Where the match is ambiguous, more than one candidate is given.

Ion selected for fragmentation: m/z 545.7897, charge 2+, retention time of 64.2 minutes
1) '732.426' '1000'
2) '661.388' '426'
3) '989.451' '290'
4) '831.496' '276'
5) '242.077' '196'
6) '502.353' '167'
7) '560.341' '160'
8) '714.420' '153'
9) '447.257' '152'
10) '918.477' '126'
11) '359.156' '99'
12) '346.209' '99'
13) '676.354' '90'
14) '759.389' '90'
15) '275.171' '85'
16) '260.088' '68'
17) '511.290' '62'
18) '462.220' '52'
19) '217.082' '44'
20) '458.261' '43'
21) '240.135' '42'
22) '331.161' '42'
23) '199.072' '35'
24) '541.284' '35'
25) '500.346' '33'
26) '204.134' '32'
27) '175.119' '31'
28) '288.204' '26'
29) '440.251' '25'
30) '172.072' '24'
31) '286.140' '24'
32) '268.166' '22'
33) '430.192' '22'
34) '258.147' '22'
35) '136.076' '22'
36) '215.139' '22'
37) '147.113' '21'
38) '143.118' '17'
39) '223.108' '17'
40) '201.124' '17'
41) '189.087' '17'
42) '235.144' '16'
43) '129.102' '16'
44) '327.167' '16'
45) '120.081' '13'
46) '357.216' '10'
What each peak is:
* 129.102 = y1-H2O
* 147.113 = y1
* 204.134 = y2
* 215.139 = int(TL)
* 242.077 = b2-H2O
* 258.147 = y3-NH3
* 260.088 = b2
* 275.171 = y3
* 331.161 = a3
* 346.209 = y4
* 357.216 = int(LTAA)
* 359.156 = b3
* 430.192 = b4
* 447.257 = y5
* 560.341 = y6
* 661.388 = y7
* 714.420 = y8-H2O
* 732.426 = y8
* 831.496 = y9
Assignment: [Carbamyl]-SEVATLTAAGK
Confidence: 0.85
Mods: carbamylation on the N-terminus
Chemical formula: C45H79N13O18
Monoisotopic mass: 1089.5666 Da
Intensity explained: 68%
Bonds covered: 9 of 10
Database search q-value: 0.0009
Protein's organism: Homo sapiens
Order taken from the database: S1-E2

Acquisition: The sample comes from Homo sapiens. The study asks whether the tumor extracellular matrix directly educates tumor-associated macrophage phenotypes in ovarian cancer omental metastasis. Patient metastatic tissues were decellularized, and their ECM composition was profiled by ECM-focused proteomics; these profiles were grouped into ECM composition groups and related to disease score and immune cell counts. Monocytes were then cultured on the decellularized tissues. Experimental condition: clinical group: ovarian cancer metastasis; extract: ECM enrichment, urea solubilization, trypsin digest. Proteins were cut into peptides with trypsin. The instrument used was Q Exactive.